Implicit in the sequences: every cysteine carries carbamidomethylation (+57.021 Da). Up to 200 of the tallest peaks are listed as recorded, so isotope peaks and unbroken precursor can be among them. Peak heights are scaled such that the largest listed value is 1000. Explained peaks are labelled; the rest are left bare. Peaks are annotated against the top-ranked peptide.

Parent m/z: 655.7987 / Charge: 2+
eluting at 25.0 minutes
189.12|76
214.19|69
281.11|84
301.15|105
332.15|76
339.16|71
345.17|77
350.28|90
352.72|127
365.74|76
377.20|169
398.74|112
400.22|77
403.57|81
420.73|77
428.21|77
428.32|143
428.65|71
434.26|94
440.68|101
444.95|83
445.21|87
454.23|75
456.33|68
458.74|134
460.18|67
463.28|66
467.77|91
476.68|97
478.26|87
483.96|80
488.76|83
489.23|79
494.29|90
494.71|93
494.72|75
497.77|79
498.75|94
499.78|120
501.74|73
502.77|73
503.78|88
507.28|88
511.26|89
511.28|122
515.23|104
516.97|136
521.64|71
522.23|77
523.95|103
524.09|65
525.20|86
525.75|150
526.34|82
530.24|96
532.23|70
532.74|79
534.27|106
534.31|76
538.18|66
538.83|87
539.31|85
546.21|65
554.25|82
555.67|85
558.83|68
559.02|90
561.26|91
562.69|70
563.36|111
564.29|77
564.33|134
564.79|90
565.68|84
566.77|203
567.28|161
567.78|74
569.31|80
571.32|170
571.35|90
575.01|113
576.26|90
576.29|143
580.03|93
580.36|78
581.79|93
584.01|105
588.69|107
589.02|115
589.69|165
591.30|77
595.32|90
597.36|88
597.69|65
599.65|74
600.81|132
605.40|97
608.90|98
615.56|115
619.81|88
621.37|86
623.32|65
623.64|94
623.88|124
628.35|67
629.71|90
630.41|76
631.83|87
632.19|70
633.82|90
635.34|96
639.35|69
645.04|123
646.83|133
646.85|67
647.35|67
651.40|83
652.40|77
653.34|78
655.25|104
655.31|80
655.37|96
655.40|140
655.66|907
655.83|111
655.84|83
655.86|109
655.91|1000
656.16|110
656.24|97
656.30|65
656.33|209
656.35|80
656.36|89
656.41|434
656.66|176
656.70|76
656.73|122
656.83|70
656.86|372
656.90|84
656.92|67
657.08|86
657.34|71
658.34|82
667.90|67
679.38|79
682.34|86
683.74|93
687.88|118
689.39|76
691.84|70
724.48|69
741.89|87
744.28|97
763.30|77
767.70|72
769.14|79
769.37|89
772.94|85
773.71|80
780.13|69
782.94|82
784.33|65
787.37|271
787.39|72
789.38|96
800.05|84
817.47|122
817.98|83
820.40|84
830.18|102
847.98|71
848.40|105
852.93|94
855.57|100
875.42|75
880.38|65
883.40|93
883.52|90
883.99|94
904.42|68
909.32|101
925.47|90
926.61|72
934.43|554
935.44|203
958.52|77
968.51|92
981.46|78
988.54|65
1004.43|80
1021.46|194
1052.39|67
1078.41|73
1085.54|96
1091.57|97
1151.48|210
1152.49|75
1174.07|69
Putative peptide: no reliable match
Precursor neutral mass: 1309.583 Da

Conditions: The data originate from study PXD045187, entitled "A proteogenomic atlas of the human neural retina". Organism: Homo sapiens. Sample conditions: material: neural retina; clinical group: healthy (no visual impairment). Proteolytic enzyme: chymotrypsin. What were the spectra measured on? timsTOF Pro 2. Fragment masses are of low resolution, good to about 0.5 m/z.